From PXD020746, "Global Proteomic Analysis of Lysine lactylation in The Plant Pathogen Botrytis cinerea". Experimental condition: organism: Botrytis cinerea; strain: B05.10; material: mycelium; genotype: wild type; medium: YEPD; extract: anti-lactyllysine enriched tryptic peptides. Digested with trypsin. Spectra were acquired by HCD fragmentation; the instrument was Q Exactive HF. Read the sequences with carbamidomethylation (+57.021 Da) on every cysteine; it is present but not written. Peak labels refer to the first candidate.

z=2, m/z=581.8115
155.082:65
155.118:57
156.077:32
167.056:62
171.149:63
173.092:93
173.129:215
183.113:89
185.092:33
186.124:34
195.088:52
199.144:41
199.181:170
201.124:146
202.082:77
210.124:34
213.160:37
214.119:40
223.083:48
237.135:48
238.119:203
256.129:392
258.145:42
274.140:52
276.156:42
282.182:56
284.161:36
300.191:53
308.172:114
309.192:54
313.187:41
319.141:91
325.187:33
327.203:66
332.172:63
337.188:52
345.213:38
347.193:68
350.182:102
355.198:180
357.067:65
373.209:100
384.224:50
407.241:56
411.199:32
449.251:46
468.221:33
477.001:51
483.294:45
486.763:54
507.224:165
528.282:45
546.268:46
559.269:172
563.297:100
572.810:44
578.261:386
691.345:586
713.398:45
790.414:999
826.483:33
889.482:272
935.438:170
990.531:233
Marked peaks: 276.16 = y2 +EK, 347.19 = y3 +A, 507.22 = y4 +C, 578.26 = y5 +A, 691.35 = y6 +L, 790.41 = y7 +V, 889.48 = y8 +V, 990.53 = y9 +T, 173.09 = b2 +AT, 274.14 = b3 +T, 373.21 = b4 +V, 258.15 = y2-18, 486.76 = y9-18(2+), 155.08 = b2-18, 256.13 = b3-18, 355.20 = b4-18, 345.21 = a4, 572.81 = p-18(2+), 171.15 = int. VV-28, 173.13 = int. TV-28, 183.11 = int. TV-18, 199.14 = int. VV, 201.12 = int. TV, 213.16 = int. VL, 282.18 = int. TVV-18, 300.19 = int. TVV
Leading candidate: ATTVVLACAEK (99%)
Mods: only the fixed ones | Molecular formula: C49H87N13O17S | Mass error: +1.8 ppm | Share of listed intensity explained: 64% | Cleavages seen: 8 of 10 | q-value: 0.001 | Residues the ladder does not order: A1-T2, E10-K11